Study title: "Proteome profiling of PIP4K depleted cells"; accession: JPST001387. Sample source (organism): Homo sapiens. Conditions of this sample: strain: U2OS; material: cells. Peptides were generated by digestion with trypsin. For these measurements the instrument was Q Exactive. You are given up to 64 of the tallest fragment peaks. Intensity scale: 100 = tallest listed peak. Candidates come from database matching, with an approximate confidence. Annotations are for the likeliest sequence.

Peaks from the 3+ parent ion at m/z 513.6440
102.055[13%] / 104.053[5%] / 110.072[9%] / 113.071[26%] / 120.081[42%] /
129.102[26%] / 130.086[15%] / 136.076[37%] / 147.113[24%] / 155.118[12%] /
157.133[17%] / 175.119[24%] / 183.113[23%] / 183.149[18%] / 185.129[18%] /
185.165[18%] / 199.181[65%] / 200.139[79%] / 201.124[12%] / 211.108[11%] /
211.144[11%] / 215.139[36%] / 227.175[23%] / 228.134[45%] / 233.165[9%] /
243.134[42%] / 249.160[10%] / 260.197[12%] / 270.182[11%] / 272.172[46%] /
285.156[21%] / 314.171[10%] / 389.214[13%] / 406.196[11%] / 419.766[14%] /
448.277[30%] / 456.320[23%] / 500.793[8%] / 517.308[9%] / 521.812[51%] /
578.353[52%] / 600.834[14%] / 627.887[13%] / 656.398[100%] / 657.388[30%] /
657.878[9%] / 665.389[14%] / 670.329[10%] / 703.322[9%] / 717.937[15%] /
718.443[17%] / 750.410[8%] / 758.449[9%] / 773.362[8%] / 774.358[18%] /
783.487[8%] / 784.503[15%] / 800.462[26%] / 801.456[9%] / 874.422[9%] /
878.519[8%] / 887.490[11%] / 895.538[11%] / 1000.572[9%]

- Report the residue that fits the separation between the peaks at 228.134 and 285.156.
  For a gap of 57.022, the match is glycine (G), with residue mass 57.021.

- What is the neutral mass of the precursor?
  1537.910 Da, i.e. (m/z − 1.00728) × 3.

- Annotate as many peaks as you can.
  175.119 is y1; 272.172 is y2; 419.766 is y7++; 448.277 is y8++; 521.812 is y9++; 578.353 is y10++; 627.887 is y11++; 656.398 is y12++; 228.134 is b2; 285.156 is b3; 878.519 is y8-NH3; 211.108 is b2-NH3; 200.139 is a2; 183.113 is internal-SL-H2O; 199.181 is internal-LI-CO; 201.124 is internal-SL; 227.175 is internal-LI; 270.182 is internal-LGV; 120.081 is Imm-F

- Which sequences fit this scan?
  1. NLGVIFGPSLIRPR, almost certain, 99%

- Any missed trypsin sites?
  No, none.